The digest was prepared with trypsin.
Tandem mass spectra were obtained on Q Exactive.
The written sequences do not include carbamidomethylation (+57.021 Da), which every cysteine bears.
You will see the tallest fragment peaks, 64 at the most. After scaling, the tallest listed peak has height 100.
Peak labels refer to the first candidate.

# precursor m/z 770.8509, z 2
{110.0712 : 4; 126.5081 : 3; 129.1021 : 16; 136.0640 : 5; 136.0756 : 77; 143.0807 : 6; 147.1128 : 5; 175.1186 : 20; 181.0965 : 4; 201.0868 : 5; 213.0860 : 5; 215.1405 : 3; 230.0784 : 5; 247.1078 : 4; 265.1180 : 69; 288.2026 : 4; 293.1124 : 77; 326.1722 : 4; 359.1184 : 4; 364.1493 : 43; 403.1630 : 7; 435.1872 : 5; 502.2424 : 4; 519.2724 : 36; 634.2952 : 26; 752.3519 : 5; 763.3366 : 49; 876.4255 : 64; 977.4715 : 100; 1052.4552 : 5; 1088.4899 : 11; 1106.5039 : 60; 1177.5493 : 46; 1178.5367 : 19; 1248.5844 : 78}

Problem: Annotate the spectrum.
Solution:
175.1186  y1
288.2026  y2
519.2724  y4
634.2952  y5
763.3366  y6
876.4255  y7
977.4715  y8
1106.5039  y9
1177.5493  y10
1248.5844  y11
293.1124  b2
364.1493  b3
435.1872  b4
502.2424  y4-NH3
1088.4899  y9-H2O
265.1180  a2
143.0807  int. AA
201.0868  int. EA
215.1405  int. TL
136.0756  imm(Y)

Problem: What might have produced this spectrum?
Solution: YEAAETLEDCALR, 0.99

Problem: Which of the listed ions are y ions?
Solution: y1, y2, y4, y5, y6, y7, y8, y9, y10 and y11.

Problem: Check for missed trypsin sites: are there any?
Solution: The peptide contains none.

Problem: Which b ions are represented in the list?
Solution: b2, b3 and b4.

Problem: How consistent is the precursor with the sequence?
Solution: Calculated m/z 770.8510 implies an error of -0.2 ppm.